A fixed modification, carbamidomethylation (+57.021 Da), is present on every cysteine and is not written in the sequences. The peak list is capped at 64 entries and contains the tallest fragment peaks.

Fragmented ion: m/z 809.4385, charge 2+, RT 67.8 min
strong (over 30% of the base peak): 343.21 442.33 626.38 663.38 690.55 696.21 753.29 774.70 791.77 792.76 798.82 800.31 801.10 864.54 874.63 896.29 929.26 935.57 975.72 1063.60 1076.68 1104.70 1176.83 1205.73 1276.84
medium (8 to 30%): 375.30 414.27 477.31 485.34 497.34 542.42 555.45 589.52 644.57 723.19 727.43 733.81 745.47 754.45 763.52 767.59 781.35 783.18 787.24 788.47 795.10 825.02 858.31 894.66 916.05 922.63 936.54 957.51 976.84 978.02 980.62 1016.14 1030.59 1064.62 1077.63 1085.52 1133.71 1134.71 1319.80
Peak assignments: {"y7": 763.52, "y8": 864.54, "y9": 935.57, "y10": 1063.60, "y11": 1176.83, "y13++": 696.21, "b3": 343.21, "b4": 442.33, "b5": 555.45, "y7-H2O": 745.47, "a4": 414.27, "prec-H2O++": 800.31, "y9 isotope": 936.54, "y10 isotope": 1064.62}
Call: NIDVLKATAEEISSK
Match confidence: 0.99
Mods: none | Chemical formula: C69H120N18O26 | Matched intensity: 22% | Protein: 2,4-dienoyl-CoA reductase [(3E)-enoyl-CoA-producing], mitochondrial (Decr1, Q9CQ62) | Protein's organism: Mus musculus | Precursor neutral mass: 1616.862 Da | Order taken from the database: N1-I2, A9-K15

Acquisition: In terms of species, the sample is from Mus musculus. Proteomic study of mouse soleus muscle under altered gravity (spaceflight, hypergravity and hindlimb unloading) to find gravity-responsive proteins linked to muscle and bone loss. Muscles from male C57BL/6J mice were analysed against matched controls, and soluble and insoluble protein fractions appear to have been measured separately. The digest was prepared with trypsin. The instrument was LTQ Orbitrap Elite, and the fragmentation method was CID. Fragment tolerance: 0.5 m/z.